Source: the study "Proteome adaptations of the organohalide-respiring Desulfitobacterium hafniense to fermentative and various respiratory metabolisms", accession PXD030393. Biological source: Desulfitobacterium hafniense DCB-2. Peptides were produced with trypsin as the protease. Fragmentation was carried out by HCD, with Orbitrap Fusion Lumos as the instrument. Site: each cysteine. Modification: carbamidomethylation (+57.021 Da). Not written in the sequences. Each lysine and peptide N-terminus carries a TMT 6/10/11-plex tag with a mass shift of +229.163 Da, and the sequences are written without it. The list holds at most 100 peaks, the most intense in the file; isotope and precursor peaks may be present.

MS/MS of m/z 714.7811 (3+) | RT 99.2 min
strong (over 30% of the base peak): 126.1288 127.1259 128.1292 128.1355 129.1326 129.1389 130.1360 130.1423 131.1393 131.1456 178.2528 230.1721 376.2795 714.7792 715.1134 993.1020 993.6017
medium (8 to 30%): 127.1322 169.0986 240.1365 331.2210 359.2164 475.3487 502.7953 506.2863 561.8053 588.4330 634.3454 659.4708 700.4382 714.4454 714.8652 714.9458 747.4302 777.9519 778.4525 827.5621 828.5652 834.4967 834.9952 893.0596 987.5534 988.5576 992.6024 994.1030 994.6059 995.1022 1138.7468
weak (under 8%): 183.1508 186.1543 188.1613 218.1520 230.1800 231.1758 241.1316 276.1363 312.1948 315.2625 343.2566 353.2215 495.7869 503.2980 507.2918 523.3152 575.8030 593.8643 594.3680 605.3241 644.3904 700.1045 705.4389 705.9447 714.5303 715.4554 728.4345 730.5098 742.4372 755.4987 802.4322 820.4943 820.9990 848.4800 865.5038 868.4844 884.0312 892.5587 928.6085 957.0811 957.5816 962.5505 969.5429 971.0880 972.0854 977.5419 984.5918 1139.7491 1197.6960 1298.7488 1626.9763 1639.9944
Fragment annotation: y1 376.28 | y2 475.35 | y3 588.43 | y4 659.47 | y5 730.51 | y6 827.56 | y7 928.61 | y9 1138.75 | y14++ 892.56 | b1 359.22 | b2 506.29 | b3 634.35 | b4 747.43 | b5 848.48 | b6++ 502.80 | b11++ 742.44 | b12++ 777.95 | b13++ 834.50 | b14++ 884.03 | b6-NH3 987.55 | b8-NH3 1197.70 | b9-NH3 1298.75 | a1 331.22 | prec+++ 714.78 | internal-PAA 240.14 | internal-PLT 312.19 | internal-PAAL 353.22 | whole tag 230.17 | reporter ion 126.13 | reporter ion 127.13 | reporter ion 127.13 | reporter ion 128.13 | reporter ion 128.14 | reporter ion 129.13 | reporter ion 129.14 | reporter ion 130.14 | reporter ion 130.14 | reporter ion 131.14 | reporter ion 131.15 | whole tag iso1 231.18 | b6++ iso1 503.30 | b2 iso1 507.29 | prec+++ iso1 715.11 | b12++ iso1 778.45 | y6 iso1 828.57 | b13++ iso1 835.00 | b6-NH3 iso1 988.56 | y9 iso1 1139.75
Rank 1: EFQLTRPLTPAALVK [very strong, 99%]
Modifications: only the fixed ones
Bonds covered: 13 of 14
Species: Desulfitobacterium hafniense
Order not shown by the fragments: P7-L8